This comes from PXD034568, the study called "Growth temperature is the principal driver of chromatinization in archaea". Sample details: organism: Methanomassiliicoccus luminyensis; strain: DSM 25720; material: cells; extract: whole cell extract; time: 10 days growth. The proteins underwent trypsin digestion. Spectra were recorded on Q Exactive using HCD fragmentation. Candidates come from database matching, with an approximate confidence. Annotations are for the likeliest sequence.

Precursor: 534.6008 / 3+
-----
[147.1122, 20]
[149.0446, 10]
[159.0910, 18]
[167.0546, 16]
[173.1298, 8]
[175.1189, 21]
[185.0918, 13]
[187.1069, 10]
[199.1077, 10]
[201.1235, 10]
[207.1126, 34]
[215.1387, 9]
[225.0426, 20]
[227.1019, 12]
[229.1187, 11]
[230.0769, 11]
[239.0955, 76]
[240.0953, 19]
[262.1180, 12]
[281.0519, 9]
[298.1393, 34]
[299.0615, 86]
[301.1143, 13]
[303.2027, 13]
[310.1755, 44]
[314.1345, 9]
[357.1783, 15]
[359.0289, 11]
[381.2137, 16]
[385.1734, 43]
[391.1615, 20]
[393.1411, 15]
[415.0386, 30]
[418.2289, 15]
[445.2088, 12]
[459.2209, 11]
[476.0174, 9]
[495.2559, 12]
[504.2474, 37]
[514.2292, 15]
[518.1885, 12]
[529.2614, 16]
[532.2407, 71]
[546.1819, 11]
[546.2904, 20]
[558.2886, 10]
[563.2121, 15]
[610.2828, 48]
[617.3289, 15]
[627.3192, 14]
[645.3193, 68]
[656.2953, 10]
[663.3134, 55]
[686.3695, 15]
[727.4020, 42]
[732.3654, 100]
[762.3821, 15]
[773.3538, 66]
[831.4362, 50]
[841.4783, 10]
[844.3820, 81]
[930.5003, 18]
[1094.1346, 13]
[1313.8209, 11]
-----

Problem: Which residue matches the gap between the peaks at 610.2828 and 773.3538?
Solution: A residue mass of 163.0633, that of tyrosine (Y), matches the observed gap of 163.0710.

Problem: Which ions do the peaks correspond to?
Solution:
147.1122,y1 +K
310.1755,y2 +Y
381.2137,y3 +A
495.2559,y4 +N
610.2828,y5 +D
773.3538,y6 +Y
844.3820,y7 +A
185.0918,b2 +SP
314.1345,b3 +E
385.1734,b4 +A
532.2407,b5 +F
645.3193,b6 +I
514.2292,b5-H2O
627.3192,b6-H2O
357.1783,a4
504.2474,a5
617.3289,a6
298.1393,int(PEA)
301.1143,int(DNA)
393.1411,int(YDN)
445.2088,int(PEAF)
558.2886,int(PEAFI)

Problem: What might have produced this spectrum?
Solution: SPEAFILAYDNAYK
Est. probability: 0.99
Other candidates: none

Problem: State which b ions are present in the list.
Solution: b2, b3, b4, b5 and b6.

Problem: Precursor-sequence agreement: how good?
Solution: The theoretical m/z is 534.5997, which gives an error of +2.0 ppm.

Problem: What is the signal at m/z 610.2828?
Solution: The peak at m/z 610.2828 comes from y5, that is, the last 5 residues (DNAYK), charge 1+.